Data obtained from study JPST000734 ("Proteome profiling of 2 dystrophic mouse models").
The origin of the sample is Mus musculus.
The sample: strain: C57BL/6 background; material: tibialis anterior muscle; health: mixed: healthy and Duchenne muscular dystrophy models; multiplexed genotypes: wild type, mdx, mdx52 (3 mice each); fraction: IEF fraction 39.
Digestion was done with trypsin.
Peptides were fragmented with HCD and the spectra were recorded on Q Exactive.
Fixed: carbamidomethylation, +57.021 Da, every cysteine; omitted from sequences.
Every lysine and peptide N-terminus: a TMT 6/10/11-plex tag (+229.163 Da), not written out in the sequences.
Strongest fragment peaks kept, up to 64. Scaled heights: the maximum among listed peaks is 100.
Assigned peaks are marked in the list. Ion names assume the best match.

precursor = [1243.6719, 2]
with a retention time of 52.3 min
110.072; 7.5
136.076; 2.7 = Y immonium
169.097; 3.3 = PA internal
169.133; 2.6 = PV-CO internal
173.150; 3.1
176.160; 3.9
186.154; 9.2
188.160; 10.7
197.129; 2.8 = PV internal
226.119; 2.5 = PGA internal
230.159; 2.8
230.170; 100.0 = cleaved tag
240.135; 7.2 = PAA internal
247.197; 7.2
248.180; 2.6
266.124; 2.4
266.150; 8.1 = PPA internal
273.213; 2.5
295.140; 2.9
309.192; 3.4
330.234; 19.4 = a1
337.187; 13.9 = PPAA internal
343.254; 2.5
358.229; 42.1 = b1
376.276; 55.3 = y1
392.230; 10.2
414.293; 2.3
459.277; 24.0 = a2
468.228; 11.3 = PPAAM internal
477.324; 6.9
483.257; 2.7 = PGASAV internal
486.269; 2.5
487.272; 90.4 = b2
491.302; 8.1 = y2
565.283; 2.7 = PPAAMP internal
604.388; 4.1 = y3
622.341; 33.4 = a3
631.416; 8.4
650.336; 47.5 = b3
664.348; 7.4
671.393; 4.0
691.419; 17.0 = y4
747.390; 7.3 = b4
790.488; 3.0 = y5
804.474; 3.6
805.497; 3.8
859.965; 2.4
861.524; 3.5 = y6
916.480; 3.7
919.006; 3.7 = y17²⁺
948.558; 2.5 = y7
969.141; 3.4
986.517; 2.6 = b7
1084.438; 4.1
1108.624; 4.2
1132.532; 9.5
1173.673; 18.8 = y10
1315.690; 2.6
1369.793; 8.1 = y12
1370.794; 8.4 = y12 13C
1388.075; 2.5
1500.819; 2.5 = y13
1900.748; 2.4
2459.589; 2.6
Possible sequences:
* QEYPPAAMPVPGASAVSLDK | almost certain
Modified residues: only the fixed ones
Chemical formula: C106[13C]8H182N24[15N]2O33S
Calculated monoisotopic mass: 2485.3292 Da
Precursor mass error: +0.0 ppm
Matched intensity: 79%
Backbone bonds with an ion: 14 of 19
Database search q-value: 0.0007
From protein: Cardiomyopathy-associated protein 5 (Cmya5, Q70KF4)
Organism: Mus musculus
Measured neutral mass: 2485.329 Da